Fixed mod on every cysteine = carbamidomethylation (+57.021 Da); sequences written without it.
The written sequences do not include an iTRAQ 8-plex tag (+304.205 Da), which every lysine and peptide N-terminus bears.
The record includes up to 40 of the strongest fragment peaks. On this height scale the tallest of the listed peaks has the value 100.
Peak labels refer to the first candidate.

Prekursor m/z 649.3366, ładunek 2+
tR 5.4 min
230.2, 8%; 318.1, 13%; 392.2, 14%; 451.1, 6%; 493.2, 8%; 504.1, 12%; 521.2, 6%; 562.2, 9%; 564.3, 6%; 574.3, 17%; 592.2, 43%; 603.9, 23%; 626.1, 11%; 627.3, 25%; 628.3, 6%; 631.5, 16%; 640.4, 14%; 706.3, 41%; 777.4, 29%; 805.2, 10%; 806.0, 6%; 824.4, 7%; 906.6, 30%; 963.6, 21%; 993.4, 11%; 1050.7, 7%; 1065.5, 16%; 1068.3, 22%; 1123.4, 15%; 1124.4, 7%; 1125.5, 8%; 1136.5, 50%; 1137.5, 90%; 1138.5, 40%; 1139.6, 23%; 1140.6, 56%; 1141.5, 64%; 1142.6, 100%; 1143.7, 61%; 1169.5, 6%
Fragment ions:
* 521.2 = y3 +WCR
* 706.3 = y5 +GQ
* 805.2 = y6 +V
* 906.6 = y7 +T
* 392.2 = b1 +S
* 493.2 = b2 +T
* 592.2 = b3 +V
* 777.4 = b5 +GQ
* 963.6 = b6 +W
* 1123.4 = b7 +C
* 318.1 = y2-NH3
* 504.1 = y3-NH3
* 574.3 = b3-H2O
* 631.5 = b4-H2O
* 564.3 = a3
* 640.4 = precursor-H2O++
* 1124.4 = b7 M+1
Leading candidate: STVGQWCR
ID confidence: 0.99
PTMs: only the fixed ones; Theoretical neutral mass: 1296.6552 Da; Intensity explained: 31%; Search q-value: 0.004; Specificity: one end was not made by the enzyme; Order not shown by the fragments: G4-Q5

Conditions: The sample comes from Saccharomyces cerevisiae. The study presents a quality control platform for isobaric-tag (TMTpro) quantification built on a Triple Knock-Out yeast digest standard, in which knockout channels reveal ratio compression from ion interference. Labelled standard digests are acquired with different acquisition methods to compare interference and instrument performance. Proteins were subjected to digestion with trypsin. The experiment used CID for fragmentation. The fragment scans are low resolution (about ±0.5 m/z).